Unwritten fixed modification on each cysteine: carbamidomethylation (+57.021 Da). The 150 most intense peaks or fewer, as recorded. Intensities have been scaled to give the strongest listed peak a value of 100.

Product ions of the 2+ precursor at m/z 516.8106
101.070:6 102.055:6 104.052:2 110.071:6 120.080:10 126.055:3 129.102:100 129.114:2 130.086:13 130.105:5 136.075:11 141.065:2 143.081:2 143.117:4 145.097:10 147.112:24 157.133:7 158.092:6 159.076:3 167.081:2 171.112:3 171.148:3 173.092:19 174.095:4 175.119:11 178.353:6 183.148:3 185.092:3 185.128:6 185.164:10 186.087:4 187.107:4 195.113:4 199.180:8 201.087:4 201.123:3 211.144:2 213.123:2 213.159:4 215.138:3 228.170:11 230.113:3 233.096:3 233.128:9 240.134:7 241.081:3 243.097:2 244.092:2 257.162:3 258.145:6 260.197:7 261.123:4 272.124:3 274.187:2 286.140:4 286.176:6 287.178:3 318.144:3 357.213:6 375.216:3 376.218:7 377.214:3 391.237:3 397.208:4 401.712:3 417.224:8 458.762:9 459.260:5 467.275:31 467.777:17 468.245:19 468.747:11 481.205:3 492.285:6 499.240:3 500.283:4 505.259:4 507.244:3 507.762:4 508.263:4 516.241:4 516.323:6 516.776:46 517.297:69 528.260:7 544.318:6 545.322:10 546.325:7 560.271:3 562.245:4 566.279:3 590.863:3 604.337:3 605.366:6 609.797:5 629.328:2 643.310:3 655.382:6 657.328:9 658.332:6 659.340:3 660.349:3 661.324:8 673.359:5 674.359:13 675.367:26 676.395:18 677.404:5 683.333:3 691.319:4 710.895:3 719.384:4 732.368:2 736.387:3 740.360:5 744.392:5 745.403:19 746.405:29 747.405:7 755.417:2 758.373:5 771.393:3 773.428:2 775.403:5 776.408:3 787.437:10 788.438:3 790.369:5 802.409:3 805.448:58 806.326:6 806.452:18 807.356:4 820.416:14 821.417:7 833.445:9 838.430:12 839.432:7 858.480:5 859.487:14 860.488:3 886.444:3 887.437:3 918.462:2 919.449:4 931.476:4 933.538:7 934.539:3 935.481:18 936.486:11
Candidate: VKEALTMLK (99%)
Modified residues: none
Elemental formula: C46H85N11O13S
Theoretical neutral mass: 1031.6049 Da
Precursor neutral mass: 1031.607 Da
Residues whose order the peaks leave open: none
Fragment ions: y1-H2O at 129.102 | y7 at 805.448 | y8++ at 467.275 | y1 at 147.112 | y7 isotope at 806.452 | y8++ isotope at 467.777 | y1-NH3 at 130.086 | b2 at 228.170 | y7-H2O at 787.437 | y8-NH3++ at 458.762 | y2 at 260.197 | y8 at 933.538 | y5 at 605.366 | immonium E at 102.055 | internal-ALT at 286.176 | b3 at 357.213 | y4 at 492.285 | internal-LTML at 459.260 | y1-H2O isotope at 130.105 | y3 at 391.237 | y7-H2O isotope at 788.438 | y8 isotope at 934.539 | immonium M at 104.052 | b7 at 773.428 | b2-NH3 at 211.144 | b7-H2O at 755.417

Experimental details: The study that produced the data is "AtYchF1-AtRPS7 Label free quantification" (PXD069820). The sample comes from Arabidopsis thaliana. Label-free proteomics of Arabidopsis seedlings overexpressing AtYchF1 or AtRPS7 in their respective knockdown mutant backgrounds. Lines expressing interaction-deficient mutant forms are included to assess the functional significance of the YchF1–RPS7 interaction, with Columbia wild type as a control. Recorded for this sample: material: whole seedlings; time: 11 days old. The digest was prepared with trypsin. MS2 spectra: HCD, acquired on Orbitrap Fusion Lumos.